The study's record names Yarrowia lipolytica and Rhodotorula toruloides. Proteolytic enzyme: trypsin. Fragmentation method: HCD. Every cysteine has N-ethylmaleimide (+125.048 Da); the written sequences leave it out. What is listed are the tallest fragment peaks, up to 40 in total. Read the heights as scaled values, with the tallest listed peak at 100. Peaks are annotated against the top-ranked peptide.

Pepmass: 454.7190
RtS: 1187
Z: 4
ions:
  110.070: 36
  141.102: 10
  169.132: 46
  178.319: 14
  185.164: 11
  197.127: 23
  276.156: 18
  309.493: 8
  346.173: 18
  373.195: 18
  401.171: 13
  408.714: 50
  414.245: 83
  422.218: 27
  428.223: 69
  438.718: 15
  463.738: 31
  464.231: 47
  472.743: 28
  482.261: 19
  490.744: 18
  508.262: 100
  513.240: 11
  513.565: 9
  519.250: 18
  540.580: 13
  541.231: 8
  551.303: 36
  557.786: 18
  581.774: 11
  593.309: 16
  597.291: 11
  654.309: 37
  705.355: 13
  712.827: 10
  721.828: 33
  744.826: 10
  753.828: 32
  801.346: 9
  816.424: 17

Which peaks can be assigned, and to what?
414.25 = y4; 551.30 = y5 +H; 276.16 = y5++; 373.20 = y7++ +GH; 816.42 = y8 +A; 408.71 = y8++; 472.74 = y9++ +Q; 508.26 = y10++ +A; 581.77 = y11++ +M(+15.99); 753.83 = y15++; 540.58 = y16+++ +I; 197.13 = b2 +PV; 482.26 = b5 +IGD; 597.29 = b6 +D; 654.31 = b7 +G; 801.35 = b8 +M(+15.99); 464.23 = y9-NH3++; 721.83 = y15-CH4SO++; 744.83 = y15-H2O++; 169.13 = a2; 438.72 = parent-CH4SO++++; 110.07 = imm(H)

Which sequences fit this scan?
{"PVIGDDGM(+15.99)AQAGHHPARA": "99%"}

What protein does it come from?
NADH-ubiquinone oxidoreductase 78 kDa subunit, mitochondrial (FGENESH: predicted gene_3.235, A0A0K3CAL9, Rhodotorula toruloides), residues 761 to 778; number of other genes with the same peptide: 2.